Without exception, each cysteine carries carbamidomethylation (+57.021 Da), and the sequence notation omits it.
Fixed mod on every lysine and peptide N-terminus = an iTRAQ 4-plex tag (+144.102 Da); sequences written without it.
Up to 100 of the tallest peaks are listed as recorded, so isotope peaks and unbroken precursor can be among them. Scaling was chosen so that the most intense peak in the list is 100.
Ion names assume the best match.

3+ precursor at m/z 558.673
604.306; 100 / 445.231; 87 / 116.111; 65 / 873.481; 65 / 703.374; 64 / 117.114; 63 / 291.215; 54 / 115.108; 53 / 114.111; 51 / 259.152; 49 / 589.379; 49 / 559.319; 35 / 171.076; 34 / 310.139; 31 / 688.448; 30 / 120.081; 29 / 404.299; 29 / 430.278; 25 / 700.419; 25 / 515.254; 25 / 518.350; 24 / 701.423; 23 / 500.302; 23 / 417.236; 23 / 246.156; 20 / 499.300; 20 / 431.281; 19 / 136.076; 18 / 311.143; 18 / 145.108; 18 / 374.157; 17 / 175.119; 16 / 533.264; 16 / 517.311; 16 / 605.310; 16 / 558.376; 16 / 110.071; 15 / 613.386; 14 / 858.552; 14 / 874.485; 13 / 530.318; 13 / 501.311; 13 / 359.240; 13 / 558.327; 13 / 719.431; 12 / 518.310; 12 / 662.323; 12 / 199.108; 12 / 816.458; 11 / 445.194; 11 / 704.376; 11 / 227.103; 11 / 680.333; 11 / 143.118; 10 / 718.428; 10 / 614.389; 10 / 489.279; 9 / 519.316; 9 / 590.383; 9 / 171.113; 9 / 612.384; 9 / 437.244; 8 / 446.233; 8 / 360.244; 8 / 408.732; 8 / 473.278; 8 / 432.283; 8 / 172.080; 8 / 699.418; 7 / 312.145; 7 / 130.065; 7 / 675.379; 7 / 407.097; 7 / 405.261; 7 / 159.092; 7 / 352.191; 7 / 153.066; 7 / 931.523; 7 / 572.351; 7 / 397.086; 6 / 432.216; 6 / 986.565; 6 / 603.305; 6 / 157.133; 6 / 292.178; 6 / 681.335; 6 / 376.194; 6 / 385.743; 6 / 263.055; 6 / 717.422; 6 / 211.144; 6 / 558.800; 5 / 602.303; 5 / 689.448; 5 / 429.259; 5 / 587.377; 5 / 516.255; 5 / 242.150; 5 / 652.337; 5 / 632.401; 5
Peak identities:
ion	m/z
y1	291.215
y2	404.299
y4	589.379
y5	688.448
y7	858.552
b3	376.194
b4	489.279
b5	604.306
b6	703.374
b7	816.458
b8	873.481
b9	986.565
y4-NH3	572.351
a6	675.379
cleaved tag	145.108
reporter ion	114.111
reporter ion	115.108
reporter ion	116.111
reporter ion	117.114
y4 iso1	590.383
b5 iso1	605.310
y5 iso1	689.448
b6 iso1	704.376
b8 iso1	874.485
Peptide call: GSSIDVLGIVANLK [0.99]
Theoretical neutral mass: 1672.9967 Da | Explained intensity: 42% | Bond coverage: 10 of 13 | Measured neutral mass: 1672.997 Da

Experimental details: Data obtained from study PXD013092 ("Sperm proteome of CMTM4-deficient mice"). The sample is from Mus musculus. Sample details: material: sperm; itraq mix: Cmtm4 knockout and wild type. Protein cleavage by trypsin. Measured on Q Exactive.